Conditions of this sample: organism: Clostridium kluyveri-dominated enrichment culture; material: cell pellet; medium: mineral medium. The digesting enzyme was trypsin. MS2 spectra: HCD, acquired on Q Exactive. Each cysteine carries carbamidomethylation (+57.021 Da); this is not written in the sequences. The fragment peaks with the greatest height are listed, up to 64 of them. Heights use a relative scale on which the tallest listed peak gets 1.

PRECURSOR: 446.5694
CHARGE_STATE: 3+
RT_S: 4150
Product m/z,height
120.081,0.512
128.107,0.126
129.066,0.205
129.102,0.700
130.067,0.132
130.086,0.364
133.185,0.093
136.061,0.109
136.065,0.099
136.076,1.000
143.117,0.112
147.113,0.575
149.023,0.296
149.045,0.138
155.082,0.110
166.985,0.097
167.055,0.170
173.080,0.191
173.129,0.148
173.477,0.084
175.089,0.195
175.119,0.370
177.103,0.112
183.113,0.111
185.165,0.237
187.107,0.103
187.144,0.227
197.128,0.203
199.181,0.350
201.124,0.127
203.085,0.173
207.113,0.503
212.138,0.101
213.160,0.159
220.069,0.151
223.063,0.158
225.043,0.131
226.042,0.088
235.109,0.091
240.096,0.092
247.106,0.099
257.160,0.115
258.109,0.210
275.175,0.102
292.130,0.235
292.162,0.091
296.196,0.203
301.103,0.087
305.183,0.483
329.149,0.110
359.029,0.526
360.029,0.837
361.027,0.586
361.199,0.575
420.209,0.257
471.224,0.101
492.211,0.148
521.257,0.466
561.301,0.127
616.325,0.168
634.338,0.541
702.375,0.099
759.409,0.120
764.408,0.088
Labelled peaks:
129.10  y1-H2O+
130.09  y1-NH3+
136.08  Imm-Y
147.11  y1+
207.11  a2+
235.11  b2+
240.10  int. GAE-H2O
258.11  int. GAE
292.13  b3+
305.18  y3+
420.21  y4+
492.21  b5+
521.26  y5+
616.33  y6-H2O+
634.34  y6+
Hits:
1. AYGAELVLTDGTK (0.99)
PTMs: none | Precursor mass error: -0.8 ppm